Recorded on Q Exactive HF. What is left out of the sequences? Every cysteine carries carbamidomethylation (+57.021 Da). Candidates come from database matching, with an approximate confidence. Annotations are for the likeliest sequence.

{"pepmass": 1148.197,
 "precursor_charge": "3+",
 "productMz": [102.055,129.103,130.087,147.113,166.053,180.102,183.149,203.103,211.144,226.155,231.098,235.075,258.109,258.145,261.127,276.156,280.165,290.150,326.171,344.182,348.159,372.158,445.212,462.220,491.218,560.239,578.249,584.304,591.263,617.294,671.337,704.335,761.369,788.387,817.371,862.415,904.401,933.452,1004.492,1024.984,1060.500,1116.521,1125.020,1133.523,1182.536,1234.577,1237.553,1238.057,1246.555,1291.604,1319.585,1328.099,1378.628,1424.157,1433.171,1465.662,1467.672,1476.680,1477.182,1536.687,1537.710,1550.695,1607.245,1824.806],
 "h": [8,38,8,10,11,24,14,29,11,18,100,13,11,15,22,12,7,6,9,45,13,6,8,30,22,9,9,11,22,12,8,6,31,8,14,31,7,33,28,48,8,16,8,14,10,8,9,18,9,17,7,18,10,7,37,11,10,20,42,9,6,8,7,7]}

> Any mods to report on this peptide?
Yes. On the peptide: oxidation on M4.

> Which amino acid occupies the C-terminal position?
Lysine, K.

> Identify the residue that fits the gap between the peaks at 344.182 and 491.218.
Gap of 147.036 observed, consistent with residue mass 147.035 for methionine (M) with oxidation.

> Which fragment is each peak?
* 147.113 = y1 +K
* 276.156 = y2 +E
* 203.103 = y3++ +E
* 462.220 = y4 +G
* 591.263 = y5 +E
* 761.369 = y7 +GL
* 862.415 = y8 +T
* 933.452 = y9 +A
* 1004.492 = y10 +A
* 1133.523 = y11 +E
* 1234.577 = y12 +T
* 1291.604 = y13 +G
* 1378.628 = y14 +S
* 1465.662 = y15 +S
* 1536.687 = y16 +A
* 1024.984 = y21++
* 1060.500 = y22++ +A
* 1125.020 = y23++ +E
* 1182.536 = y24++ +D
* 1246.555 = y25++ +Q
* 1328.099 = y26++ +Y
* 1433.171 = y28++ +PL
* 1476.680 = y29++ +S
* 231.098 = b2 +TE
* 344.182 = b3 +I
* 491.218 = b4 +M[Oxidation]
* 578.249 = b5 +S
* 788.387 = b7 +PL
* 129.103 = y1-H2O
* 130.087 = y1-NH3
* 258.145 = y2-H2O
* 1237.553 = y25-H2O++
* 1238.057 = y25-NH3++
* 1319.585 = y26-NH3++
* 1424.157 = y28-H2O++
* 1467.672 = y29-H2O++
* 326.171 = b3-H2O
* 560.239 = b5-H2O
* 183.149 = int PL-CO
* 211.144 = int PL
* 226.155 = int PK
* 235.075 = int M[Oxidation]S
* 261.127 = int IM[Oxidation]
* 348.159 = int IM[Oxidation]S
* 445.212 = int IM[Oxidation]SP
* 584.304 = int PKGTEA
* 617.294 = int PLYQD
* 102.055 = immonium E
* 1477.182 = y29++ iso1
* 1537.710 = y16 iso1

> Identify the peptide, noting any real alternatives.
TEIM[Oxidation]SPLYQDEAPKGTEASSGTEAATGLEGEEK
Assignment confidence: 99%

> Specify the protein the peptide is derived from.
pre-rRNA 2'-O-ribose RNA methyltransferase FTSJ3 (FTSJ3, Q8IY81), residues 580 to 612.

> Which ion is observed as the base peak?
m/z 231.098 is due to b2, that is, the first 2 residues (TE), charge 1+.

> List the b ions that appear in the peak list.
b2, b3, b4, b5 and b7.

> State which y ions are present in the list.
y1, y2, y3, y4, y5, y7, y8, y9, y10, y11, y12, y13, y14, y15, y16, y21, y22, y23, y24, y25, y26, y28 and y29.